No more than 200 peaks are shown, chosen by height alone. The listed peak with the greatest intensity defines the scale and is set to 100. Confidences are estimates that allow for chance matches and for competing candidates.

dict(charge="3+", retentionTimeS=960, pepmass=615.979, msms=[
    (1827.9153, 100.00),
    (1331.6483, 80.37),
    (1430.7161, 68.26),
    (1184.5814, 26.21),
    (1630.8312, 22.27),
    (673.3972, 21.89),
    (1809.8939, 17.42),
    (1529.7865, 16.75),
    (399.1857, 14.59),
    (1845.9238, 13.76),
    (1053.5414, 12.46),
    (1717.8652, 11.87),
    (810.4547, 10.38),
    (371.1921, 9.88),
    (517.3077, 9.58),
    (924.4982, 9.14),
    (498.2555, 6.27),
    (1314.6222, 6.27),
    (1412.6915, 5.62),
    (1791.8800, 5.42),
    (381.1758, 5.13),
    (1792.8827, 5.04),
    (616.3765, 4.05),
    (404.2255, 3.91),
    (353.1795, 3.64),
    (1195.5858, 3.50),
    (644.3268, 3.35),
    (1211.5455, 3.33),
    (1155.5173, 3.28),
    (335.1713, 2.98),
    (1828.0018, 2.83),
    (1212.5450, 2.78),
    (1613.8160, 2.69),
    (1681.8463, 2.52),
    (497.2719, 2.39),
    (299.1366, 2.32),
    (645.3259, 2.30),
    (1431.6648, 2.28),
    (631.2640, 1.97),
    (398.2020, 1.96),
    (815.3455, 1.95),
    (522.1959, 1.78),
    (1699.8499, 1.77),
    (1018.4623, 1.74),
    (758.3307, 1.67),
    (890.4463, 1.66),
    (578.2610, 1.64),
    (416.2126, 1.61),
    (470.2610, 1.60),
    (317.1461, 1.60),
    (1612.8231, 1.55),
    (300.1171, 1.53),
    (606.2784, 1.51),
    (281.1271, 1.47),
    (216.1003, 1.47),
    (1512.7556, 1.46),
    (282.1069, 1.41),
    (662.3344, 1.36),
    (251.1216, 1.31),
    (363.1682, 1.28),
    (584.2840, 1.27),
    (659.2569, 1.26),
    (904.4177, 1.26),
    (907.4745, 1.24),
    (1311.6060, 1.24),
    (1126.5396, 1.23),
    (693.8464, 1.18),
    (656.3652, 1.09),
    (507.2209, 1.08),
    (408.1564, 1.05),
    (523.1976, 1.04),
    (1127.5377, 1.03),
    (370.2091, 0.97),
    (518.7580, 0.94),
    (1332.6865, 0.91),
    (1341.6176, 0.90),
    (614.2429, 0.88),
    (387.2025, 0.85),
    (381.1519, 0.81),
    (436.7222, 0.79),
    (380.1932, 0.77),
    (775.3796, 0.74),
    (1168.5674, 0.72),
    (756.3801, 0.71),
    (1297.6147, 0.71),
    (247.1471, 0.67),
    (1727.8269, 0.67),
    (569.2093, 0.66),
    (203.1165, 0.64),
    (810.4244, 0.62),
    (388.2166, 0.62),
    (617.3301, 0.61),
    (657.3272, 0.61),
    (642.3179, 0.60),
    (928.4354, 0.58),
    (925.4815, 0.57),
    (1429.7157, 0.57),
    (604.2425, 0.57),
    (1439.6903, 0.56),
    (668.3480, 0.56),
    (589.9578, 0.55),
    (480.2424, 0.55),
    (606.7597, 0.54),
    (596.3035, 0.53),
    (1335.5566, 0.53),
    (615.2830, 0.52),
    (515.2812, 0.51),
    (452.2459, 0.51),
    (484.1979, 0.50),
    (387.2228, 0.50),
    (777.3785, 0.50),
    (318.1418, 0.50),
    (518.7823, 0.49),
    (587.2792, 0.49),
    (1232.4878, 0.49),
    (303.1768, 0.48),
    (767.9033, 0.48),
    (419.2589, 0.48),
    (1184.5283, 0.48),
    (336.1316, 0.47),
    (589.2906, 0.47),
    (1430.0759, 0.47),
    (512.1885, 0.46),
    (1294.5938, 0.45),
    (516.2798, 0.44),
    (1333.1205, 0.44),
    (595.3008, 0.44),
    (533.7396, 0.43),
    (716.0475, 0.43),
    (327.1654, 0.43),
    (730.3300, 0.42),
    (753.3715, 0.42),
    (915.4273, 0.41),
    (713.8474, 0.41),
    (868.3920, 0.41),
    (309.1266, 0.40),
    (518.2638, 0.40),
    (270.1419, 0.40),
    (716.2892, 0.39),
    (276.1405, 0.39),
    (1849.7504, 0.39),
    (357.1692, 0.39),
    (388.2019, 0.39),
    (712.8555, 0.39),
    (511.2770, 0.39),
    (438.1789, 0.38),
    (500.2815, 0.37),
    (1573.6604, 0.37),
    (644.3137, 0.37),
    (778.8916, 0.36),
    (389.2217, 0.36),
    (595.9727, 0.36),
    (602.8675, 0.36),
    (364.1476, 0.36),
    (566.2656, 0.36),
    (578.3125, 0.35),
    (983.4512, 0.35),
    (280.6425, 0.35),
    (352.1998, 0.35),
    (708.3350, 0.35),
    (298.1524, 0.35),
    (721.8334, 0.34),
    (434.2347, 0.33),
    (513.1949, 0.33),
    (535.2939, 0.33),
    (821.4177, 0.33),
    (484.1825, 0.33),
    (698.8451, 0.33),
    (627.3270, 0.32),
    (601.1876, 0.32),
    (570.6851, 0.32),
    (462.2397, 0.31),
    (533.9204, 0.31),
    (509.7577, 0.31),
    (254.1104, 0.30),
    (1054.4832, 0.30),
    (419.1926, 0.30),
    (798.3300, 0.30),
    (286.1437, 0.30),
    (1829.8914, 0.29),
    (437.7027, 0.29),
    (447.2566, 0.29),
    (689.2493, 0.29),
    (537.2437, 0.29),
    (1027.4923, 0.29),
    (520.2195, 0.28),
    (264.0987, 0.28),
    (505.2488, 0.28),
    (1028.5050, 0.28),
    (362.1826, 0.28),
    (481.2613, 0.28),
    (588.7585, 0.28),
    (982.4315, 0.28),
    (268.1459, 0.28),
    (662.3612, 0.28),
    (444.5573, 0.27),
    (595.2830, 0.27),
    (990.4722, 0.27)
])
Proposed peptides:
1. QSTVVFMENHGVITGAR - very high, 99%
Share of listed intensity explained: 59%; Backbone bonds with an ion: 13 of 16; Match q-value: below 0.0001; Taxon: Akkermansia muciniphila; Neutral mass: 1844.915 Da
Annotated peaks:
* 303.1768 = y3
* 404.2255 = y4
* 517.3077 = y5
* 673.3972 = y7
* 810.4547 = y8
* 924.4982 = y9
* 1053.5414 = y10
* 1184.5814 = y11
* 1331.6483 = y12
* 1430.7161 = y13
* 1529.7865 = y14
* 1630.8312 = y15
* 1717.8652 = y16
* 216.1003 = b2
* 317.1461 = b3
* 416.2126 = b4
* 515.2812 = b5
* 500.2815 = y5-NH3
* 656.3652 = y7-NH3
* 907.4745 = y9-NH3
* 518.2638 = y10-H2O^2
* 518.7580 = y10-NH3^2
* 584.2840 = y11-NH3^2
* 1314.6222 = y12-NH3
* 657.3272 = y12-H2O^2
* 1512.7556 = y14-NH3
* 1612.8231 = y15-H2O
* 1613.8160 = y15-NH3
* 1699.8499 = y16-H2O
* 299.1366 = b3-H2O
* 300.1171 = b3-NH3
* 398.2020 = b4-H2O
* 399.1857 = b4-NH3
* 497.2719 = b5-H2O
* 498.2555 = b5-NH3
* 775.3796 = b7-H2O
* 904.4177 = b8-H2O
* 1018.4623 = b9-H2O
* 1155.5173 = b10-H2O
* 578.2610 = b10-H2O^2
* 1311.6060 = b12-H2O
* 712.8555 = b13-H2O^2
* 388.2166 = a4
* 1845.9238 = precursor
* 381.1519 = ENH internal
* 387.2228 = STVV internal
* 408.1564 = FME internal
* 447.2566 = TVVF internal
* 512.1885 = MENH internal

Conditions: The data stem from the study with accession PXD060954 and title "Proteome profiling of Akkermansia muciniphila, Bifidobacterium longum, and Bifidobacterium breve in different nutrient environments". The sample comes from Akkermansia muciniphila ATCC BAA-835. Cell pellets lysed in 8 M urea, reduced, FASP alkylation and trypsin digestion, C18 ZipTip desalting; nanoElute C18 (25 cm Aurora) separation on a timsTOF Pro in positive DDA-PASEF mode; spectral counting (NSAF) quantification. Recorded for this sample: strain: ATCC BAA-835; treatment: monoculture; medium: BHI base medium; material: cell pellet; time: 24 h. Proteolysis: trypsin. For these measurements the instrument was timsTOF Pro.